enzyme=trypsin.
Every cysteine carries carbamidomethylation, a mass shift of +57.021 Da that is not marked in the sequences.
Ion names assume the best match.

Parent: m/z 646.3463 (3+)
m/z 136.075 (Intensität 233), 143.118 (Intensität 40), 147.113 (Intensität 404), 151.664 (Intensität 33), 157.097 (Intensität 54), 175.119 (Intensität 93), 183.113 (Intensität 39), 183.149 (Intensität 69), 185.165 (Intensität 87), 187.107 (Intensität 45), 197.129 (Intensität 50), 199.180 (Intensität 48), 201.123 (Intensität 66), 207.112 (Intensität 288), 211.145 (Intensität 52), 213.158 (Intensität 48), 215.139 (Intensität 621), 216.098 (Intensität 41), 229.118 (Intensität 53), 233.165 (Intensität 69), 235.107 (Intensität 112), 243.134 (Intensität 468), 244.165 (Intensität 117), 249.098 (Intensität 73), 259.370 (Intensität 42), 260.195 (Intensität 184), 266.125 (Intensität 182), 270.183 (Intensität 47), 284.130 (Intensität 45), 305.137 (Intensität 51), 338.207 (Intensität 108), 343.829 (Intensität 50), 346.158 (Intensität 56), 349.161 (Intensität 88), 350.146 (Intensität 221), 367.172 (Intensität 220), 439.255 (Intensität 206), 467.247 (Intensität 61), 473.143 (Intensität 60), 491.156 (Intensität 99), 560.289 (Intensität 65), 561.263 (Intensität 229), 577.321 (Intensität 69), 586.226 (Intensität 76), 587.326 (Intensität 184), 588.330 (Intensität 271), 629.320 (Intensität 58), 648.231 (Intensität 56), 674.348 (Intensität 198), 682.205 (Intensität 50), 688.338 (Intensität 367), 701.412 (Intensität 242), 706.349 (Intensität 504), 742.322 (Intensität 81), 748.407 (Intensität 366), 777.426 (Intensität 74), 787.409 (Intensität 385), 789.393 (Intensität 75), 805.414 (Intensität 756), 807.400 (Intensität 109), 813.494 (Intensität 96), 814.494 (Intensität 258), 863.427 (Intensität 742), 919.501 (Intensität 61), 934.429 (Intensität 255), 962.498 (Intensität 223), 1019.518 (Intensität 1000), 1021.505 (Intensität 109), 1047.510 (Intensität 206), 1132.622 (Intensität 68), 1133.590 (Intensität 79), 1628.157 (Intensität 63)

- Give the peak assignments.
  y1 147.113, y2 260.195, y6 748.407, y7 863.427, y8 962.498, y9 1019.518, y10 1132.622, b2 266.125, b3 367.172, b6 706.349, b7 805.414, y14-17^2+ 777.426, b2-17 249.098, b3-18 349.161, b3-17 350.146, b5-17 560.289, b6-18 688.338, b7-18 787.409, int. GV 157.097, int. PL-28 183.149, int. VI-28 185.165, int. TL-18 197.129, int. EV-28 201.123, int. PL 211.145, int. VI 213.158, int. TL 215.139, int. NT 216.098, int. EV 229.118, int. LE 243.134, int. VIG 270.183, int. PLEV 439.255, int. DCNT 491.156

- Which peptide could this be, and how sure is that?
  QHTPLEVIGVDCNTLIK (firm, 99%)

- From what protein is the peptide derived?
  Agmatine deiminase (B0X56_08900, A0ABD6QUU2, Helicobacter pylori), residues 301 to 317 (shared; other genes: 29).

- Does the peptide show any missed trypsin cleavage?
  The peptide contains none.

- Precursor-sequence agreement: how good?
  Calculated m/z: 646.3435; error: +4.3 ppm.

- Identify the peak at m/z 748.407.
  mz=748.407; ion=y6; description=the last 6 residues (CNTLIK), charge 1+